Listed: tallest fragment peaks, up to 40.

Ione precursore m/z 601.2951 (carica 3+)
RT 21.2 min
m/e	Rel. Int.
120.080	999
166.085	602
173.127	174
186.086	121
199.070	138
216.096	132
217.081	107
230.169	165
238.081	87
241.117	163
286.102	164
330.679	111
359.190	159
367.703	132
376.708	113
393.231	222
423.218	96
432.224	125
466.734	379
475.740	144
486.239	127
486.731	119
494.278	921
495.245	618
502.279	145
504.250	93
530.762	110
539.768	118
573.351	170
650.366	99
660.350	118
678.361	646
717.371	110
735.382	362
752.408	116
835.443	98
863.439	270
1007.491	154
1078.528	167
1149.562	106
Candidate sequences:
* [TMT6plex]-YTPSGQSGAAASESLF (0.99)
PTMs: a TMT 6/10/11-plex tag on the N-terminus
Chemical formula: C76[13C]4H121N18[15N]O28
Monoisotopic mass: 1800.8733 Da
Bonds covered: 10 of 15
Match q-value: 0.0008
Precursor neutral mass: 1800.863 Da
Fragment annotation: 120.080 [imm(F)]; 494.278 [b2]; 678.361 [b4]; 495.245 [y4]; 166.085 [y1]; 735.382 [b5]; 863.439 [b6]; 393.231 [b1]; 1078.528 [b9]; 230.169 [whole tag]; 1007.491 [b8]; 199.070 [internal SE-H2O]; 216.096 [internal QS]; 186.086 [internal GQ]; 660.350 [b4-H2O]; 717.371 [b5-H2O]; 217.081 [internal SE]; 1149.562 [b10]; 650.366 [a4]; 835.443 [a6]

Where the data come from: Enzymatic digestion was performed using trypsin. Fragmentation used: HCD.